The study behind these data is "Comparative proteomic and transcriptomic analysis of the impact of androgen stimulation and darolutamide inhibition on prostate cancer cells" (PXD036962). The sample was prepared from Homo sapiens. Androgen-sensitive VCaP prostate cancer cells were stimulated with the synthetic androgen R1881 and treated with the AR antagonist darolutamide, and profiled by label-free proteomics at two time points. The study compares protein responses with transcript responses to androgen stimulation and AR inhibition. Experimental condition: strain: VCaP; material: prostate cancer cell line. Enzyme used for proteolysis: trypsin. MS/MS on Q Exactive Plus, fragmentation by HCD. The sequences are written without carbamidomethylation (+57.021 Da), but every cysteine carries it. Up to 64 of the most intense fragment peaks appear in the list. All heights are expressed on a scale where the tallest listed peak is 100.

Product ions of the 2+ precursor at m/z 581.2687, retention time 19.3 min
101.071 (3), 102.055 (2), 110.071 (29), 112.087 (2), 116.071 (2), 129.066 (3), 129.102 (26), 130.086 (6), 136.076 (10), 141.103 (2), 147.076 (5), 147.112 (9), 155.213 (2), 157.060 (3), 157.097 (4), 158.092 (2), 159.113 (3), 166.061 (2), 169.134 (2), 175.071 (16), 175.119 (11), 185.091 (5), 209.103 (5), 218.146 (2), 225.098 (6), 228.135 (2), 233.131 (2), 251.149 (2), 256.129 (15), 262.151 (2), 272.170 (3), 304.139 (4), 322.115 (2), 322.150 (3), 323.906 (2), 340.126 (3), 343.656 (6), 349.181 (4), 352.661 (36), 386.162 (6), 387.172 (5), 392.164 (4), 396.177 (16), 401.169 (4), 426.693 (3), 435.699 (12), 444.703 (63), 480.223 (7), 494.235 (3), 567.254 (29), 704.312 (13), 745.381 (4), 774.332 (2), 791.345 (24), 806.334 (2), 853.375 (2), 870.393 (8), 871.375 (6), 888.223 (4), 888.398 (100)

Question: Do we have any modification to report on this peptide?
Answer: No.

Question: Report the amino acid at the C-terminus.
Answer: The residue is arginine (R).

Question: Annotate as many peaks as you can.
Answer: 110.071 = imm(H) | 112.087 = imm(R-NH3) | 147.076 = a2 | 157.060 = b2-H2O | 157.097 = internal-PS-CO | 158.092 = y1-NH3 | 175.071 = b2 | 175.119 = y1 | 185.091 = internal-PS | 225.098 = internal-SH | 256.129 = b3-H2O | 262.151 = y2 | 304.139 = internal-PSH-H2O | 322.150 = internal-PSH | 343.656 = y6-H2O²⁺ | 349.181 = y3 | 352.661 = y6²⁺ | 387.172 = y7-H2O²⁺ | 396.177 = y7²⁺ | 435.699 = y8-H2O²⁺ | 444.703 = y8²⁺ | 480.223 = y4 | 494.235 = y9²⁺ | 567.254 = y5 | 704.312 = y6 | 791.345 = y7 | 870.393 = y8-H2O | 871.375 = y8-NH3 | 888.398 = y8

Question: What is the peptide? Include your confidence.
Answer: SSVPSHSMSSR (very high)

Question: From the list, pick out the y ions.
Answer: y1, y2, y3, y4, y5, y6, y7, y8 and y9.